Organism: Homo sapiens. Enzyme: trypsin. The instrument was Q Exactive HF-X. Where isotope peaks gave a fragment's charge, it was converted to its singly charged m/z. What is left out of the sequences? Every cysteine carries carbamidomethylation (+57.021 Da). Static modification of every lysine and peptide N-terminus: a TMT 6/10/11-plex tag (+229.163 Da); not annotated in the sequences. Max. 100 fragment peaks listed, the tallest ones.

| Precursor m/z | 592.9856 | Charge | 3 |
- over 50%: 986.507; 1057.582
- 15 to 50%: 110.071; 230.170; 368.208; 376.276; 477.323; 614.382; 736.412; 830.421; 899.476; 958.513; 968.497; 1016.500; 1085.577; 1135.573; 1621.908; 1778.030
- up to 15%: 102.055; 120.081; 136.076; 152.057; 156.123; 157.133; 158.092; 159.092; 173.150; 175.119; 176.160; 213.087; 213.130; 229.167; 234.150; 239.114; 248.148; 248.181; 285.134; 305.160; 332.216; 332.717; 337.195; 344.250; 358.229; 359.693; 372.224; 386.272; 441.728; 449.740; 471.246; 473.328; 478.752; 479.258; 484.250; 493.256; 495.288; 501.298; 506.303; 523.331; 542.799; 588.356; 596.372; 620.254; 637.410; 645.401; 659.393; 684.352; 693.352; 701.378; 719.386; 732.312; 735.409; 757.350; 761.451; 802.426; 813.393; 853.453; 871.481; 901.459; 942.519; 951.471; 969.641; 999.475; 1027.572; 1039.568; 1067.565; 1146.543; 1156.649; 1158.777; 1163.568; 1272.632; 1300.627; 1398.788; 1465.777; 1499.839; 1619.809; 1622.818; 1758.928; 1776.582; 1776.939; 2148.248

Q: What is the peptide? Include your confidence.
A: RDAEEWFHTK, 99%

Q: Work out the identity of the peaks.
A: imm. E = 102.055, imm. H = 110.071, imm. F = 120.081, imm. W = 159.092, whole tag = 230.170, y4-H2O++ = 372.224, y1 = 376.276, b1 = 386.272, y2 = 477.323, b2 = 501.298, y3-H2O = 596.372, y3 = 614.382, b4-NH3 = 684.352, b4 = 701.378, y4 = 761.451, a5 = 802.426, b5-NH3 = 813.393, b5 = 830.421, b6-NH3 = 999.475, b6 = 1016.500, a7 = 1135.573, b7-NH3 = 1146.543, b7 = 1163.568, a8 = 1272.632, b8 = 1300.627, parent = 1776.939

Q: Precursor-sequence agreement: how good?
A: The theoretical value, m/z 592.9860, yields a relative error of -0.6 ppm.